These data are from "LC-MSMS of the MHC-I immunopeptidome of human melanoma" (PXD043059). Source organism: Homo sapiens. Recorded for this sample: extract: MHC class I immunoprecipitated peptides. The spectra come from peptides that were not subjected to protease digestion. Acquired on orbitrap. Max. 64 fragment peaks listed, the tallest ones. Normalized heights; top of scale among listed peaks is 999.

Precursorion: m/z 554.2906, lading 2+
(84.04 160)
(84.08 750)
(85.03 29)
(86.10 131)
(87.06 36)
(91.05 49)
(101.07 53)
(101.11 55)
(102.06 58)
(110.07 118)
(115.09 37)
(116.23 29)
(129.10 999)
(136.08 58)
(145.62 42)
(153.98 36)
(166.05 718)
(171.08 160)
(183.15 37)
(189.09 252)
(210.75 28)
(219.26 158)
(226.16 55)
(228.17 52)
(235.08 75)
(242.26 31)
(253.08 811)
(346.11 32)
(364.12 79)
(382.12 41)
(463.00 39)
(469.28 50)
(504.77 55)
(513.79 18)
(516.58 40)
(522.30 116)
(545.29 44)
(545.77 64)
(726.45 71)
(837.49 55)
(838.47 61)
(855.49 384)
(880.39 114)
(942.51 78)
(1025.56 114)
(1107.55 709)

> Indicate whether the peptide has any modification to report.
Yes. The peptide carries the following: oxidation on M9.

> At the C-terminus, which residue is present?
M, methionine.

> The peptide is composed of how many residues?
Peptide length = 9 residues.

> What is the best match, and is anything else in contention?
1. KVKQELESM[+15.9949] - very strong

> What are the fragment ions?
166.05	y1 +M[+15.9949]
253.08	y2 +S
382.12	y3 +E
880.39	y7
228.17	b2 +KV
726.45	b6
855.49	b7 +E
942.51	b8 +S
189.09	y2-CH4SO
235.08	y2-H2O
364.12	y3-H2O
837.49	b7-H2O
838.47	b7-NH3
101.11	a1
545.29	prec-H2O(2+)
545.77	prec-NH3(2+)
84.04	imm(E-H2O)
84.08	imm(K-NH3)
86.10	imm(L/I)
101.07	imm(Q)
102.06	imm(E)

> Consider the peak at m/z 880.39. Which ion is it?
The ion observed at m/z 880.39 is y7. It represents the last 7 residues (KQELESM), charge 1+.